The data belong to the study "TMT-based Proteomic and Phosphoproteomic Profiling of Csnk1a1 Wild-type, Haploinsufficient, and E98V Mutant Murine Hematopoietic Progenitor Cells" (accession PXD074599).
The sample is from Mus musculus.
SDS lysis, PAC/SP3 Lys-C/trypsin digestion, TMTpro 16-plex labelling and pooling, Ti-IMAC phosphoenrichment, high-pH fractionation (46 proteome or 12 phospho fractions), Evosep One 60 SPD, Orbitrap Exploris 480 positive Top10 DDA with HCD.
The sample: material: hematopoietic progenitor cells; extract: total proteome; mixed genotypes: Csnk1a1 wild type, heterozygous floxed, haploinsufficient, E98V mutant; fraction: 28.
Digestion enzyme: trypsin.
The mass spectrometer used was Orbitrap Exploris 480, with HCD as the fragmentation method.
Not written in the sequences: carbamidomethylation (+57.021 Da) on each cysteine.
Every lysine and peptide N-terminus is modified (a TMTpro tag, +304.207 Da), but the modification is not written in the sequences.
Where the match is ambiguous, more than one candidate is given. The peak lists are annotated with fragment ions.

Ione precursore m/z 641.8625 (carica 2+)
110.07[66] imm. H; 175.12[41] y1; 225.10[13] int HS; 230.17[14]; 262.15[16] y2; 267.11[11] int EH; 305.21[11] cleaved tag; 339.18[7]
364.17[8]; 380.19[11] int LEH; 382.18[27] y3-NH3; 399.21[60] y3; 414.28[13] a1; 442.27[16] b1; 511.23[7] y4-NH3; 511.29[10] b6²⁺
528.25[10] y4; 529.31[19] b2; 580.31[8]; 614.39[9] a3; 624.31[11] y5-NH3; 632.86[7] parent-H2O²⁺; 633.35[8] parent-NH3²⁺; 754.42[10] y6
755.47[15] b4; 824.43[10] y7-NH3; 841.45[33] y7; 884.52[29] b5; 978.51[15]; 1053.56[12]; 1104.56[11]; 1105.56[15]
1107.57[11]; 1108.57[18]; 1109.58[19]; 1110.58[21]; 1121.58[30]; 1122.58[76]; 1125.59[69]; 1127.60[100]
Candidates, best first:
#1 HSLLEHSR, 0.99
Theoretical neutral mass: 1281.7114 Da | Precursor error: -0.8 ppm | Order taken from the database: none